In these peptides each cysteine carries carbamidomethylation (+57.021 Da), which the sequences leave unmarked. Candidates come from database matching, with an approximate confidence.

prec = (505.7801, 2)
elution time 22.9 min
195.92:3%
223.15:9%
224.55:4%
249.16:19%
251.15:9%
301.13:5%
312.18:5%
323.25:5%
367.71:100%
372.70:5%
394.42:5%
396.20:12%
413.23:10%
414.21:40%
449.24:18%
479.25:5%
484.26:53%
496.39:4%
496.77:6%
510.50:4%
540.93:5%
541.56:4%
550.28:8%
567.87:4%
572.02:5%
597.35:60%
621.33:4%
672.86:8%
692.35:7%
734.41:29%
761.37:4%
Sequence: LYHLATHR - 0.99
Chemical formula: C46H71N15O11; Calculated mass: 1009.5457 Da; Precursor mass error: -0.1 ppm; Share of listed intensity explained: 81%; Backbone bonds with an ion: 6 of 7; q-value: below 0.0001; Order taken from the database: H7-R8
Peak annotations:
ion	m/z
y6++	367.71
y5	597.35
y4	484.26
b3	414.21
y6	734.41
a2	249.16
y7++	449.24
b3-H2O	396.20
y3	413.23
int HL-CO	223.15
int HL	251.15
precursor-H2O++	496.77
y2	312.18
int YH	301.13

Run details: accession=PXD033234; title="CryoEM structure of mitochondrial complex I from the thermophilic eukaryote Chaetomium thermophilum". The sample comes from Thermochaetoides thermophila. The sample: material: purified mitochondrial complex I. Digested with trypsin. These are HCD spectra acquired on Orbitrap Fusion Lumos.